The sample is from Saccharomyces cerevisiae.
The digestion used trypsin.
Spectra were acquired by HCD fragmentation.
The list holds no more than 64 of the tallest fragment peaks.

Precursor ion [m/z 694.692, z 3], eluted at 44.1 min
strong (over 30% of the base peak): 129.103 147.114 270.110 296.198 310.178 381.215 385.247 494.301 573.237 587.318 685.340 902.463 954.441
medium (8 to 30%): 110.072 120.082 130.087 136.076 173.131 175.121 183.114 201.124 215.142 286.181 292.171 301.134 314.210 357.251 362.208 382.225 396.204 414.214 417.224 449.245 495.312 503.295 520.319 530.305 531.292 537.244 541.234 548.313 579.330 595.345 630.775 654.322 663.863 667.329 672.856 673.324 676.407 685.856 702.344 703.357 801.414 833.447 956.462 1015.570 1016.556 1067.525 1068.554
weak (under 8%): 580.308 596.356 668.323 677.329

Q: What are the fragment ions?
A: y6 (587.318) | internal ITV-H2O (296.198) | y9 (902.463) | b6 (685.340) | b9 (954.441) | internal PGD (270.110) | y1-H2O (129.103) | y1 (147.114) | y7 (702.344) | internal ITV (314.210) | b10 (1067.525) | immonium Y (136.076) | immonium H (110.072) | b3 (414.214) | y2-NH3 (201.124) | y8 (801.414) | b3-H2O (396.204) | b2 (301.134) | y1-NH3 (130.087) | b6-H2O (667.329) | y4 (362.208)

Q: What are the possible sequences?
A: HYLPSSPGDIITVDPQSGAK
Confidence in the match: near certain, 99%

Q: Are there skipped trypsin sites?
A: None.

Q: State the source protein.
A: Mitochondrial tRNA-specific 2-thiouridylase 1 (SLM3, Q12093), residues 245 to 264.

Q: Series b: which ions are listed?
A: b2, b3, b6, b9 and b10.

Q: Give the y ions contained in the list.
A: y1, y4, y6, y7, y8 and y9.